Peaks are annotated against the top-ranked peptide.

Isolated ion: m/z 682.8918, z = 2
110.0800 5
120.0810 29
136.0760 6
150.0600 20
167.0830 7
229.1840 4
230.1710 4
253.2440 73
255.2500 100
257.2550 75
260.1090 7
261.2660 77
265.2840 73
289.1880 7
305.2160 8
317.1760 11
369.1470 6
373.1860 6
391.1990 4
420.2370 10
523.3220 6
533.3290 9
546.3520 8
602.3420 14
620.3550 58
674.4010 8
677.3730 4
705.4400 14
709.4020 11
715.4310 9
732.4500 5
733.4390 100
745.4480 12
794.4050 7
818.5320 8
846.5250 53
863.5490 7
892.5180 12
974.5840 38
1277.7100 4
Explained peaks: 150.0600 [y1+], 391.1990 [y3+], 420.2370 [b1+], 533.3290 [b2+], 620.3550 [b3+], 733.4390 [b4+], 846.5250 [b5+], 974.5840 [b6+], 602.3420 [b3-H2O+], 715.4310 [b4-H2O+], 705.4400 [a4+], 818.5320 [a5+], 305.2160 [intact tag]
Peptide: (+304.21)-DLSLLQIQM, probability 99%
Formula: C54[13C]7H106N12[15N]2O18S; Explained intensity: 38%; Specificity: one end was not made by the enzyme; Order not fixed by the main ion series: I7-Q8

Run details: The sample analysed here came from Cricetulus griseus. Proteolysis was carried out with trypsin. Recorded on timsTOF Pro.